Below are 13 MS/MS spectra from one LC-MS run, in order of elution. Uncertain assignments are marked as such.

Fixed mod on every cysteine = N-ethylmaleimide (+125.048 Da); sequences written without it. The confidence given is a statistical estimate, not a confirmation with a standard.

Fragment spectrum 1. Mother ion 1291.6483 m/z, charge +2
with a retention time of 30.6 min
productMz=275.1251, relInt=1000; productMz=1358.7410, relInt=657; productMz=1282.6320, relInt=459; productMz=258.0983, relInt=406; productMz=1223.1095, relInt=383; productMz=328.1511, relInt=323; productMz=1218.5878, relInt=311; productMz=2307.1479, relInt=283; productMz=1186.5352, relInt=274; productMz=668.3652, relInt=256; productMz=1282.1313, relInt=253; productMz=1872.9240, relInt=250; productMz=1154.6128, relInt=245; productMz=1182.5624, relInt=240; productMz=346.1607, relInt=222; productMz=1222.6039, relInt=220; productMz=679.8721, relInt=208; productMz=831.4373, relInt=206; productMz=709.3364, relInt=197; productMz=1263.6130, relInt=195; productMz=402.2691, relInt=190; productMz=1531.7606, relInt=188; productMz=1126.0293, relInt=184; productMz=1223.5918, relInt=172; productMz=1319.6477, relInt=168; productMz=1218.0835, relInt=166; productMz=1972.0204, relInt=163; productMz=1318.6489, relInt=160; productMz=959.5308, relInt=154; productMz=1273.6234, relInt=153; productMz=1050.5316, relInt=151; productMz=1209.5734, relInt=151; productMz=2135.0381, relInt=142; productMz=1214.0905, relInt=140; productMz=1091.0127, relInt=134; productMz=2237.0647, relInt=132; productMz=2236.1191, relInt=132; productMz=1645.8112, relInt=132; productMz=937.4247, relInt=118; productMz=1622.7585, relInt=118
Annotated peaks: y4 402.2691, y6 +HE 668.3652, y7 +Y 831.4373, y8 +K 959.5308, y11 +TEE 1318.6489, y13 +NV 1531.7606, y16 +NNL 1872.9240, y17 +V 1972.0204, y18 +Y 2135.0381, y19 +T 2236.1191, y20 +A 2307.1479, y21++ +H 1222.6039, b2 +HH 275.1251, b3 +A 346.1607, b6 +TYV 709.3364, b8 +NN 937.4247, b9 +L 1050.5316, b11 +NV 1263.6130, b14 +TEE 1622.7585, b19++ 1126.0293, b20++ +L 1182.5624, b21++ +A 1218.0835, y21-NH3++ 1214.0905, b3-H2O 328.1511, b21-NH3++ 1209.5734, precursor-H2O++ 1282.1313, precursor-NH3++ 1282.6320, b21++ iso1 1218.5878, y21++ iso1 1223.1095, y11 iso1 1319.6477
Call: HHATYVNNLNVTEEKYHEALAK picked at isotope +1
Probability correct: 99%
Elemental formula: C114H173N33O36; Matched intensity: 74%; Organism: Rattus norvegicus

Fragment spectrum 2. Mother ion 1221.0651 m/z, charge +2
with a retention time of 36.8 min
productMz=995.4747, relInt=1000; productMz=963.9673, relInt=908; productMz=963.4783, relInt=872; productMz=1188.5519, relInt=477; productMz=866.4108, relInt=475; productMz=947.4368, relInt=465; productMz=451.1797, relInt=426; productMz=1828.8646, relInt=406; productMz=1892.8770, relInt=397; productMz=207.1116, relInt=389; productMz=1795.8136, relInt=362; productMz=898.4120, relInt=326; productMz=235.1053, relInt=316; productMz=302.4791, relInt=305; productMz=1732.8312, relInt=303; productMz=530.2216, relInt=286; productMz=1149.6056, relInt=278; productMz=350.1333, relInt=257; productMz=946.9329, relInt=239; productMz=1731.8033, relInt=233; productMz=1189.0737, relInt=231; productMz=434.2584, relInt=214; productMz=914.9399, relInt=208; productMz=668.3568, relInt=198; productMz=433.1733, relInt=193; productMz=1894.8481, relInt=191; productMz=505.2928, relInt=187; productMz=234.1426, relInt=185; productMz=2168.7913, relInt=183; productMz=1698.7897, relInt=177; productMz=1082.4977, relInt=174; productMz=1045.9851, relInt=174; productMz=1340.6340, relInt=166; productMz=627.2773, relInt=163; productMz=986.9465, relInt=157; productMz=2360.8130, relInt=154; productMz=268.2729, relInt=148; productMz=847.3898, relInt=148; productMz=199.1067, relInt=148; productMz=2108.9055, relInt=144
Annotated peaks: y2 +SK 234.1426, y4 +SI 434.2584, y5 +A 505.2928, y6 +Y 668.3568, y14 1698.7897, y15 +P 1795.8136, y15++ 898.4120, y16 +P 1892.8770, y16++ 946.9329, y17++ +P 995.4747, y18++ +T 1045.9851, b2 +SF 235.1053, b3 +D 350.1333, b4 +T 451.1797, y15-CH4SO++ 866.4108, y16-CH4SO 1828.8646, y16-CH4SO++ 914.9399, y17-NH3++ 986.9465, b4-H2O 433.1733, b5-H2O 530.2216, b6-H2O 627.2773, a2 207.1116, precursor-CH4SO++ 1188.5519, int(TP) 199.1067, y16++ iso1 947.4368
Call: SFDTPPPPM(+15.99)DEKHNYYASISK picked at isotope +1
Probability correct: 98%
Elemental formula: C109H158N26O36S; Matched intensity: 64%; Organism: Rattus norvegicus

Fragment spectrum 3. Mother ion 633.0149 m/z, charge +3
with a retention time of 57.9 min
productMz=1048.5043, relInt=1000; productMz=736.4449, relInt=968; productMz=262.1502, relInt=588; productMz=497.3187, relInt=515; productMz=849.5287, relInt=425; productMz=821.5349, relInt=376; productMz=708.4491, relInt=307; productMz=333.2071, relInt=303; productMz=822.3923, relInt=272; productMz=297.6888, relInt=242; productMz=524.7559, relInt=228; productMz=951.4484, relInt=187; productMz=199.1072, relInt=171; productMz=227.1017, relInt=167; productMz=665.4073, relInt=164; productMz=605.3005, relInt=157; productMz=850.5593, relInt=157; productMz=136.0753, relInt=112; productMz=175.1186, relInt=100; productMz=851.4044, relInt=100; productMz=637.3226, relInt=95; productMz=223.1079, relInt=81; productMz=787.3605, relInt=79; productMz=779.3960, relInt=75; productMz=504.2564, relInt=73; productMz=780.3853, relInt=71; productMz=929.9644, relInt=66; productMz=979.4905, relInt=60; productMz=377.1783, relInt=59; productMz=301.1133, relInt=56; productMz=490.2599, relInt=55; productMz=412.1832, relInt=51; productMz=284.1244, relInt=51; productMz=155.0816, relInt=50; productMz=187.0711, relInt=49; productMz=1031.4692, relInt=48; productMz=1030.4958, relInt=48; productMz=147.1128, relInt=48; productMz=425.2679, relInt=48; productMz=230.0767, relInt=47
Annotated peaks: y1 +R 175.1186, y2 +S 262.1502, y3 +D 377.1783, y4 +I 490.2599, y5 +F 637.3226, y8 +EGQ 951.4484, y9 +P 1048.5043, y9++ 524.7559, b4 497.3187, b5++ +P 297.6888, b6 +A 665.4073, b6++ 333.2071, b7 +A 736.4449, b8 +I 849.5287, b8++ 425.2679, y9-H2O 1030.4958, y9-NH3 1031.4692, a7 708.4491, a8 821.5349, int(EG) 187.0711, int(PE-CO) 199.1072, int(PE) 227.1017, int(PEG) 284.1244, int(PEGQ) 412.1832
Call: RILNPAAIPEGQFIDSR
Probability correct: 99%
Elemental formula: C84H137N25O25; Matched intensity: 81%

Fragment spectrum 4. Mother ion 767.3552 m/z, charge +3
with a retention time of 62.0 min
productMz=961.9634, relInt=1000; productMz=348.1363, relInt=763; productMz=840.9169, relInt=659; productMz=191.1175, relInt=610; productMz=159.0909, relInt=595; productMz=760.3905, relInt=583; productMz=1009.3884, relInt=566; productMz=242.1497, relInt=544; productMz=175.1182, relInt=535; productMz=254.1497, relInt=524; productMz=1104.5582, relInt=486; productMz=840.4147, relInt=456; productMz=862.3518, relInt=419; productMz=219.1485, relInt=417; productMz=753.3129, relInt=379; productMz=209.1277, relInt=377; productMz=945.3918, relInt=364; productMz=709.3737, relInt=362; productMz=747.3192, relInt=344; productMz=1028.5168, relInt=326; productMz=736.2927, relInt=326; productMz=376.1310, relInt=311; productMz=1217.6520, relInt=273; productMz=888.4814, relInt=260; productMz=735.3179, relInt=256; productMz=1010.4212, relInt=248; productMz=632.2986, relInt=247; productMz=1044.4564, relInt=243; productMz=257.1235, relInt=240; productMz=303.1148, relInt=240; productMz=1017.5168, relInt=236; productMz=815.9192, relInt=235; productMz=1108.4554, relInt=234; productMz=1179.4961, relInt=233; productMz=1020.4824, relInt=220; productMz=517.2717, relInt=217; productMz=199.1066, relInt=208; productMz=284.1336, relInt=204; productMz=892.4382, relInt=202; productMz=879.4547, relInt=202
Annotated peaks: y1 +R 175.1182, y7 760.3905, y8 +K 888.4814, y9 +E 1017.5168, y10 +S 1104.5582, y11 +L 1217.6520, y13++ +AE 709.3737, y15++ +FD 840.4147, y17++ +GW 961.9634, b2 +FC 376.1310, a2 348.1363, imm W 159.0909, y15++ iso1 840.9169
Call: FCGWFDAELSEKGAEEAKR picked at isotope +2
Probability correct: 99%
Elemental formula: C102H148N26O33S; Matched intensity: 43%; Organism: Rattus norvegicus

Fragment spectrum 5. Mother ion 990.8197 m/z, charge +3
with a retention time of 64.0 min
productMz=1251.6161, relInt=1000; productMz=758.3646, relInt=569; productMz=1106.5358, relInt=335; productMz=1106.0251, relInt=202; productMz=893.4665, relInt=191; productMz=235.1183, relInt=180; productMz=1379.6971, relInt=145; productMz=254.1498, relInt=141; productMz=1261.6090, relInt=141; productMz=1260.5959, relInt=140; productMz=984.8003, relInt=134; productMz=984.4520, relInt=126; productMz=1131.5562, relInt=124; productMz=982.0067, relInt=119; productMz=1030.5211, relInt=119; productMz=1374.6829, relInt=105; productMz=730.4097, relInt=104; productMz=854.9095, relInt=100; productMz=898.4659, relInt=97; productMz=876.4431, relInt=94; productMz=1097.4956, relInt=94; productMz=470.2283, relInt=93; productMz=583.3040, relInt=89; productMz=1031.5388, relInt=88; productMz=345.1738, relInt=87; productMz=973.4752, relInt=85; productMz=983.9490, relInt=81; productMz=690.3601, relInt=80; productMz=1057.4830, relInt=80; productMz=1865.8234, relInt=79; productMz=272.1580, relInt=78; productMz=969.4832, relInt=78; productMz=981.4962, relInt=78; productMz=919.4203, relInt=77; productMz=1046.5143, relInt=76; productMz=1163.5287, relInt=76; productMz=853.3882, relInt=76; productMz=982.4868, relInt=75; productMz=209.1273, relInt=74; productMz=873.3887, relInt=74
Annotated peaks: y6 730.4097, y7 +Y 893.4665, y8 +H 1030.5211, y17++ 1106.0251, y18++ +D 1163.5287, b7 758.3646, b14++ 854.9095, b15++ +E 919.4203, y7-NH3 876.4431, y17-NH3++ 1097.4956, precursor-NH3+++ 984.4520, int(TDK) 345.1738, y17++ iso1 1106.5358
Call: LATDKNDPHLCDFIETHYLNEQVK picked at isotope +2
Probability correct: 90%
Elemental formula: C131H198N34O43S; Matched intensity: 38%

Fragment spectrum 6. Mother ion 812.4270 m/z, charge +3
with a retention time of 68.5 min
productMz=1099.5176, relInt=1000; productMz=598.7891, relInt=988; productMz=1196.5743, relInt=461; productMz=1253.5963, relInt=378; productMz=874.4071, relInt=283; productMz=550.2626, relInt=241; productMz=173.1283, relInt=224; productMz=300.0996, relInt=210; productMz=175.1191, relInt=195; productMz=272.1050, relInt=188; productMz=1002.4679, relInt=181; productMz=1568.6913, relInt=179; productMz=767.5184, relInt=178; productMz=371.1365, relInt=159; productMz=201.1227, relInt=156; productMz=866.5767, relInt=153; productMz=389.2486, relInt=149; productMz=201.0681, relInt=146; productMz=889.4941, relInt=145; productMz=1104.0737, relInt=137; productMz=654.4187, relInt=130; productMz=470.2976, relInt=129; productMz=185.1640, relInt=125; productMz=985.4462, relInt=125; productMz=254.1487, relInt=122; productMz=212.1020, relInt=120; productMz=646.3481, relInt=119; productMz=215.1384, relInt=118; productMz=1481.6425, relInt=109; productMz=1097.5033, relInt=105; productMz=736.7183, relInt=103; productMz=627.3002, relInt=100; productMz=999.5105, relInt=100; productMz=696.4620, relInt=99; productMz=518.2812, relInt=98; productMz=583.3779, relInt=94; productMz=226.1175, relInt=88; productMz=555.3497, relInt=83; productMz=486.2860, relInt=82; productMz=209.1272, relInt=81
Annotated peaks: y1 +R 175.1191, y3 +TI 389.2486, y5 +QE 646.3481, y6 +C 874.4071, y7 +Q 1002.4679, y8 +P 1099.5176, y8++ 550.2626, y9 +P 1196.5743, y9++ 598.7891, y10 +G 1253.5963, y10++ 627.3002, y11 +C 1481.6425, y12 +S 1568.6913, b4 470.2976, b5 +I 583.3779, b6 +I 696.4620, b8 +AV 866.5767, y7-NH3 985.4462, a2 185.1640, int(TI) 215.1384, int(PQ) 226.1175
Call: LVKEIIAVSCGPPQCQETIR picked at isotope +1
Probability correct: 99%
Elemental formula: C106H176N28O33S2; Matched intensity: 67%; Organism: Rattus norvegicus

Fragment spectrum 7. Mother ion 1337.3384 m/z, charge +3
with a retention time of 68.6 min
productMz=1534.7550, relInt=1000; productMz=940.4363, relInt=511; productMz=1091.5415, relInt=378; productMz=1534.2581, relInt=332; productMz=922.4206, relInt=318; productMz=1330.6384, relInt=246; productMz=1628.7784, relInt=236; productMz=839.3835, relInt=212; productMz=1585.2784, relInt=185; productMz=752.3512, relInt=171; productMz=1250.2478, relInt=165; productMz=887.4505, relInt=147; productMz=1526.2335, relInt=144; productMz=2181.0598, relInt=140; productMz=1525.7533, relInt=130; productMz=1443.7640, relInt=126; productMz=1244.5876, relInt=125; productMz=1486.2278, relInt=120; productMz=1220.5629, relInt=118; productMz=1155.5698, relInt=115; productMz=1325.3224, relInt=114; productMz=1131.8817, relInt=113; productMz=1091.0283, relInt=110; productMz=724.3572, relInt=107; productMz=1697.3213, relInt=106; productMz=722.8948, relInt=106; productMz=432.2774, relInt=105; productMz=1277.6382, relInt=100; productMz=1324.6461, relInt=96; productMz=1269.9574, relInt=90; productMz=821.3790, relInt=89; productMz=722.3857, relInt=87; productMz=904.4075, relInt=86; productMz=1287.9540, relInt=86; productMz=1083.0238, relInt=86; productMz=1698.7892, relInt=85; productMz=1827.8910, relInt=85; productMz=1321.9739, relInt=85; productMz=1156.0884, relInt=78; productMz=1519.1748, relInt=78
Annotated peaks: y4 432.2774, y13 1443.7640, y13++ 722.3857, y19++ 1091.5415, y20++ +K 1155.5698, y27++ 1486.2278, y28++ +P 1534.7550, y29++ +T 1585.2784, y30++ +S 1628.7784, y31++ +H 1697.3213, b7 752.3512, b8 +S 839.3835, b9 +T 940.4363, b17 1698.7892, y19-NH3++ 1083.0238, y28-H2O++ 1525.7533, y28-NH3++ 1526.2335, b8-H2O 821.3790, b9-H2O 922.4206, a7 724.3572, precursor-H2O+++ 1330.6384
Call: LSLEGDHSTPPSAYGSVKPYTN(+0.98)FDAERDALNIETAIK picked at isotope +2
Probability correct: 85%
Elemental formula: C176H271N45O62; Matched intensity: 67%; Organism: Rattus norvegicus

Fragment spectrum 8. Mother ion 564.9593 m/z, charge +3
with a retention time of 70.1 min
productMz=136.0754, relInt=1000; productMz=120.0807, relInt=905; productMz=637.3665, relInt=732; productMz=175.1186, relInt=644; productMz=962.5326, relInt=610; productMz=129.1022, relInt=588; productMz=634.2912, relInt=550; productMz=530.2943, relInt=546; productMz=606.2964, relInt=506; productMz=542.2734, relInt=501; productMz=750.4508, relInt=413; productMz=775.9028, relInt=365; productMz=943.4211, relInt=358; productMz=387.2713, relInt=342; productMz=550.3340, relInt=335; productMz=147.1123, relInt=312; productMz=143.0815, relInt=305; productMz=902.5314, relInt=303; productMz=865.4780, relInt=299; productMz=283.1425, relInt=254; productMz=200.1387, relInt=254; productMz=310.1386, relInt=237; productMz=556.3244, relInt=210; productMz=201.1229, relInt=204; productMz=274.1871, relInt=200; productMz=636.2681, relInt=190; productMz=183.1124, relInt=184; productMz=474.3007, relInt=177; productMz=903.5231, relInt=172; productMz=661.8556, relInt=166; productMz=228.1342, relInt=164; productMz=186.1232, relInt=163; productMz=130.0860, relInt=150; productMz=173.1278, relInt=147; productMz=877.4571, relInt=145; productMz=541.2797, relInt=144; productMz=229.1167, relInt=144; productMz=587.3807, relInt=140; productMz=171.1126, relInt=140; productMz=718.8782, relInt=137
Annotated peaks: none made
Call: unidentified

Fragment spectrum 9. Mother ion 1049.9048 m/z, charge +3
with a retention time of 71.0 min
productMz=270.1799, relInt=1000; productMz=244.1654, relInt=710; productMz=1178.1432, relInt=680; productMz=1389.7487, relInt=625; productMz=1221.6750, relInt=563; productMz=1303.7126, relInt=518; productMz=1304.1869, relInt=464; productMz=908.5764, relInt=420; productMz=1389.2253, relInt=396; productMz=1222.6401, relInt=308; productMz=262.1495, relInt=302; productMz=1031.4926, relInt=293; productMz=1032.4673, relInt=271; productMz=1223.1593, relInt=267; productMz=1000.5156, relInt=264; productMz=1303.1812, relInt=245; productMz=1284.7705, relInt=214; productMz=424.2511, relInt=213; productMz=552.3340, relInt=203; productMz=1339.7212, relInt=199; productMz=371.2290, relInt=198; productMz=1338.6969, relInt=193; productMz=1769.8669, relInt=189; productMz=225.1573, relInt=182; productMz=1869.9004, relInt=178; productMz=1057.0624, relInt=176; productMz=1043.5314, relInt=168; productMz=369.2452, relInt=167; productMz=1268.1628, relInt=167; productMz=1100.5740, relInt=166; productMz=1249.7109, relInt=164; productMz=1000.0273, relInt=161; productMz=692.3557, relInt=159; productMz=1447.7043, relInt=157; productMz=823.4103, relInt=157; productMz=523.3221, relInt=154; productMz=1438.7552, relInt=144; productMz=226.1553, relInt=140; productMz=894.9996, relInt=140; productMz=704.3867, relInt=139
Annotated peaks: y2 +PK 244.1654, y8 908.5764, y11 +PED 1249.7109, y16++ 894.9996, y22++ 1178.1432, y23++ +S 1221.6750, y24++ +Y 1303.1812, y25++ +A 1338.6969, y26++ +T 1389.2253, y27++ +V 1438.7552, b3 +GIV 270.1799, b4 +V 369.2452, b7 +TAY 704.3867, b6-H2O 523.3221, int(PVLLE) 552.3340
Call: GIVVTAYSPLGSPDRPSAKPEDPVLLEIPK picked at isotope +2
Probability correct: 90%
Elemental formula: C143H233N35O44; Matched intensity: 46%

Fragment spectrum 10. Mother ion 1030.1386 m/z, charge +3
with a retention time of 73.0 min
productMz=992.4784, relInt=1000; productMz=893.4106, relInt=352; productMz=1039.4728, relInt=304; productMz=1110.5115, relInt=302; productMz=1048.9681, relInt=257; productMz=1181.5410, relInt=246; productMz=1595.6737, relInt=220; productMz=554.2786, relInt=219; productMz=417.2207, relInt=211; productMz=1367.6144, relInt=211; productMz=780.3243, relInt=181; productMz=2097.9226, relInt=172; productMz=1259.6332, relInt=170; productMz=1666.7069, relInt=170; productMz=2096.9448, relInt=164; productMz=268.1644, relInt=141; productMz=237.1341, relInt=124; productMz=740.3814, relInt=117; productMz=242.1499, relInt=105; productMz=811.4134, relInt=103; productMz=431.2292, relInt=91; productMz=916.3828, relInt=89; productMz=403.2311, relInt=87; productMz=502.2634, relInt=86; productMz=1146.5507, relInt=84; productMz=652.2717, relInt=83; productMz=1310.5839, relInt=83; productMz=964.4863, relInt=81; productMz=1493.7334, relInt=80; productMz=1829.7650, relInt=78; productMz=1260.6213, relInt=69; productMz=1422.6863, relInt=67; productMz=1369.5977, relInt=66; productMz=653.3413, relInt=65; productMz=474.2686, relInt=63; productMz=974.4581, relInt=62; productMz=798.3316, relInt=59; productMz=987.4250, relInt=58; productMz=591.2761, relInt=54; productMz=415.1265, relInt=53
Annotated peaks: y4 417.2207, y5 +H 554.2786, y6 +V 653.3413, y7 +S 740.3814, y8 +A 811.4134, y9 +C 1039.4728, y10 +A 1110.5115, y11 +A 1181.5410, y11++ 591.2761, y12 +E 1310.5839, y13 +G 1367.6144, y14 +C 1595.6737, y14++ 798.3316, y15 +A 1666.7069, y16 +Y 1829.7650, y19 +PGL 2096.9448, y19++ 1048.9681, b2 +HV 237.1341, b6 652.2717, b7 +Q 780.3243, b8 +I 893.4106, b9 +V 992.4784, b11 +PG 1146.5507, b12 +L 1259.6332, b13 +Y 1422.6863, b14 +A 1493.7334, b9-H2O 974.4581, a9 964.4863, int(QI) 242.1499, int(PGL) 268.1644, int(CGE) 415.1265, int(PGLY) 431.2292, int(PGLYA) 502.2634
Call: HVN(+0.98)GQDQIVPGLYACGEAACASVHGANR
Probability correct: 90%
Runners-up: HVNGQ(+0.98)DQIVPGLYACGEAACASVHGANR, probability 10%
Too few site-determining ions to place the modification firmly.
Elemental formula: C130H198N40O44S2; Matched intensity: 90%; Organism: Rattus norvegicus

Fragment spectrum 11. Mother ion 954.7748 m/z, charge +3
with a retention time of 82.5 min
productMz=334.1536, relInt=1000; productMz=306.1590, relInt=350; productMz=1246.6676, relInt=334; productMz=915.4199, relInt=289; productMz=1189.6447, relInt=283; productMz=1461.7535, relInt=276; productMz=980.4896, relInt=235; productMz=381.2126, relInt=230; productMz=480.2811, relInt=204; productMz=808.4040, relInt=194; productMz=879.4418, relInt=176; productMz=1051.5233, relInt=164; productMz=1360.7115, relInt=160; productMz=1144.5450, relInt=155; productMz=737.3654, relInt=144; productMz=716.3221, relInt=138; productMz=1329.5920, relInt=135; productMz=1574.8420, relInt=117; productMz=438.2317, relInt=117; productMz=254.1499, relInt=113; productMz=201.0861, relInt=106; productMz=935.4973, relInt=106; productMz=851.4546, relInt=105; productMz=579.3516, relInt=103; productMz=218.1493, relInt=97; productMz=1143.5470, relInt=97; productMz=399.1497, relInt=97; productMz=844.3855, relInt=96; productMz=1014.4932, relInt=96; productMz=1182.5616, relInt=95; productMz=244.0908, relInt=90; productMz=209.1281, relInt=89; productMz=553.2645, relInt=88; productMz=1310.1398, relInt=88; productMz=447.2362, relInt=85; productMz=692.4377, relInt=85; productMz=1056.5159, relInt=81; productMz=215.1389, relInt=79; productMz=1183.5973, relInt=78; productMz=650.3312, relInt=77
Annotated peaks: y6 650.3312, y7 +S 737.3654, y8 +A 808.4040, y9 +A 879.4418, y10 +T 980.4896, y11 +A 1051.5233, y12 +M 1182.5616, b6-NH3 844.3855, b7-NH3 915.4199, b9-NH3 1143.5470
Call: EKLCYVALDFEN(+0.98)EMATAASSSSLEK
Probability correct: 65%
Runners-up: EKLCYVALDFENEMATAASSSSLEK picked at isotope +1, probability 25%
Deamidation and a 13C precursor both add about 1 Da.

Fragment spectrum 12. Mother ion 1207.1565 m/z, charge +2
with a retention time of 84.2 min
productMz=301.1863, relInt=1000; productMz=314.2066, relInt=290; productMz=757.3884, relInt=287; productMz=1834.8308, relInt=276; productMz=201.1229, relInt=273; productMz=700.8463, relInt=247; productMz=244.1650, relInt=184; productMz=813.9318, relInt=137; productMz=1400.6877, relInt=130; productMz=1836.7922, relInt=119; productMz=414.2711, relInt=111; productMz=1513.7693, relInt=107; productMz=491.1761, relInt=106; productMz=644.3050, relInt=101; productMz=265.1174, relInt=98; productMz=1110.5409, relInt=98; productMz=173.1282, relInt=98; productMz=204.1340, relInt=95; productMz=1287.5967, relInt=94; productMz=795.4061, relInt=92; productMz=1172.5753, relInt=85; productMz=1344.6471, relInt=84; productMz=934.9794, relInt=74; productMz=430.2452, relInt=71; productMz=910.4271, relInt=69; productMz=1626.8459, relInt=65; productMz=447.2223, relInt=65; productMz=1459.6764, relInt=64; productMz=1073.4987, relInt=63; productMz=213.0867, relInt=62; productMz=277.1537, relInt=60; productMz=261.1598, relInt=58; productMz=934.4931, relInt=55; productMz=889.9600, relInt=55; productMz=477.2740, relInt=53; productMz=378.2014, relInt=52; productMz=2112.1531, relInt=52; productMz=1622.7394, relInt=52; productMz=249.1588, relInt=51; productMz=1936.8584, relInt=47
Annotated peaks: y2 +GK 204.1340, y3 +P 301.1863, y4 +I 414.2711, b2 +LF 261.1598, b8 1073.4987, b9 +V 1172.5753, b10 +D 1287.5967, b10++ 644.3050, b11 +I 1400.6877, b11++ 700.8463, b12 +L 1513.7693, b12++ 757.3884, b13 +I 1626.8459, b13++ 813.9318, b18 2112.1531, b16-NH3++ 934.9794, int(IS-CO) 173.1282, int(IS) 201.1229, int(LIS) 314.2066
Call: LFAQQCKEVDILISTALIPGK picked at isotope +1
Probability correct: 90%
Elemental formula: C110H182N26O32S; Matched intensity: 65%; Organism: Rattus norvegicus

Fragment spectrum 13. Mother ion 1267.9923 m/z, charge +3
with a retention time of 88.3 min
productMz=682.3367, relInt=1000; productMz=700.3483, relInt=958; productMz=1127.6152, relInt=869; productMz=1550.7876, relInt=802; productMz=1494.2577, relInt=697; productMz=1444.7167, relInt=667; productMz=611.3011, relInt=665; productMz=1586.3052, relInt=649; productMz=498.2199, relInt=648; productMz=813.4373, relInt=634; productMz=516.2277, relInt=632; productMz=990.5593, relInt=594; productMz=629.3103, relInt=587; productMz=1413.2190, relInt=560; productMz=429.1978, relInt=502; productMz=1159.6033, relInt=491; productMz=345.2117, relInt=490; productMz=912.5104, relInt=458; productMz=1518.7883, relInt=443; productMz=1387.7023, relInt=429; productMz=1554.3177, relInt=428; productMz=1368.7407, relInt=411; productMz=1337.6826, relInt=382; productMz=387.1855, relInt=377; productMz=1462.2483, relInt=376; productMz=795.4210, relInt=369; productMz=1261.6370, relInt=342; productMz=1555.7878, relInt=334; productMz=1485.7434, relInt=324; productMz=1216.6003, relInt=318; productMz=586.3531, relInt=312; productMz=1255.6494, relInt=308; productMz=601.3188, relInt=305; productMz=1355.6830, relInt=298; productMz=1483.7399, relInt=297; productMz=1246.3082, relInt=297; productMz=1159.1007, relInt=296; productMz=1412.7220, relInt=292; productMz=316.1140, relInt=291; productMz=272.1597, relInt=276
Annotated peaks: y3 +TPK 345.2117, y5 +LQ 586.3531, y9 990.5593, y10 +H 1127.6152, y23++ 1337.6826, y25++ +DV 1444.7167, y26++ +V 1494.2577, y27++ +L 1550.7876, y28++ +A 1586.3052, b3 +SLA 272.1597, b4 +D 387.1855, b5 +E 516.2277, b6 +L 629.3103, b7 +A 700.3483, b8 +L 813.4373, b9 +V 912.5104, b13 1368.7407, b14 +D 1483.7399, b21++ 1159.1007, b22++ +D 1216.6003, y25-CH4SO++ 1412.7220, y26-NH3++ 1485.7434, y28-CH4SO++ 1554.3177, b5-H2O 498.2199, b6-H2O 611.3011, b7-H2O 682.3367, b8-H2O 795.4210, a6 601.3188, precursor-NH3+++ 1261.6370, int(ADE) 316.1140, int(LADE) 429.1978, b21++ iso1 1159.6033, y25-CH4SO++ iso1 1413.2190
Call: SLADELALVDVLEDKLKGEM(+15.99)MDLQHGSLFLQTPK picked at isotope +2
Probability correct: 50%
Runners-up: SLADELALVDVLEDKLKGEMM(+15.99)DLQHGSLFLQTPK picked at isotope +2, probability 40%
Too few site-determining ions to place the modification firmly.
Organism: Rattus norvegicus

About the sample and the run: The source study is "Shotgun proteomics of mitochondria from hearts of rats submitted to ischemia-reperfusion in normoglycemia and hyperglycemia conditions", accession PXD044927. Sampled organism(s): Rattus norvegicus. Sample details: material: cardiac mitochondria; treatment: ex vivo ischemia-reperfusion; medium: hyperglycemic Krebs-Henseleit buffer. The protease here was trypsin. Instrument used: Q Exactive HF.